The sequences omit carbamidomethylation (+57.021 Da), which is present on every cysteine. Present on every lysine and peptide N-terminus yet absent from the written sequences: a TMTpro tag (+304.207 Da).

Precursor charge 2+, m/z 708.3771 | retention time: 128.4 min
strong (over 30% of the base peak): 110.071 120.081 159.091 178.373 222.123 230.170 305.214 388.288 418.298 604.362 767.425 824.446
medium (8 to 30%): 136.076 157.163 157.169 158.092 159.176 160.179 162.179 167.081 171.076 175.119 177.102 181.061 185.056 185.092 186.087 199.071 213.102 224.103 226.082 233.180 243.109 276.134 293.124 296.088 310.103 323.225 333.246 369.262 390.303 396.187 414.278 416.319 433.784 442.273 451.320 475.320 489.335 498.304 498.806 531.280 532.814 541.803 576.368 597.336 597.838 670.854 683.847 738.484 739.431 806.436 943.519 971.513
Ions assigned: b1 +L = 418.298; b2 +G = 475.320; b3 +E = 604.362; b4 +Y = 767.425; b5 +G = 824.446; b6 +F = 971.513; b5-H2O = 806.436; a1 = 390.303; a3 = 576.368; a4 = 739.431; a6 = 943.519; immonium F = 120.081; immonium Y = 136.076; intact tag = 305.214
Candidate: LGEYGFQNAI (uncertain); else LGEYGFQNAL (uncertain)
The I/L forms fit the peaks equally well.

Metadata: The analysed material came from Mus musculus. The sample was digested using trypsin. Fragmentation: HCD; instrument: Orbitrap Fusion Lumos.